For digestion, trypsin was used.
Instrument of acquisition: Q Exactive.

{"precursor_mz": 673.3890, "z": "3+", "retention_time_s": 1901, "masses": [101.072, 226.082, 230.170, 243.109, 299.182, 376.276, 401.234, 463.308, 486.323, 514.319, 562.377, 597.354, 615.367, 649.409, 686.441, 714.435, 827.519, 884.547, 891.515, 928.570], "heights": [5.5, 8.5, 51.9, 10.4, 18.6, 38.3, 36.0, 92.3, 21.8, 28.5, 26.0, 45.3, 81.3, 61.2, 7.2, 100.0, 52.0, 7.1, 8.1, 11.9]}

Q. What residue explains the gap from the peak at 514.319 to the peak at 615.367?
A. The interval measures 101.048 and matches threonine (T), residue mass 101.048.

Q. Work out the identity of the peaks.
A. 376.28 y1 +K(tmt); 463.31 y2 +S; 562.38 y3 +V; 649.41 y4 +S; 891.52 y6 +NQ; 401.23 b2 +(tmt)-GN; 514.32 b3 +L; 615.37 b4 +T; 714.44 b5 +V; 827.52 b6 +L; 928.57 b7 +T; 597.35 b4-H2O; 486.32 a3; 686.44 a5; 243.11 internal QN; 101.07 Q immonium; 230.17 cleaved tag

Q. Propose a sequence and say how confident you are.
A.
#1 (tmt)-GNLTVLTAQNQSVSK(tmt) (secure)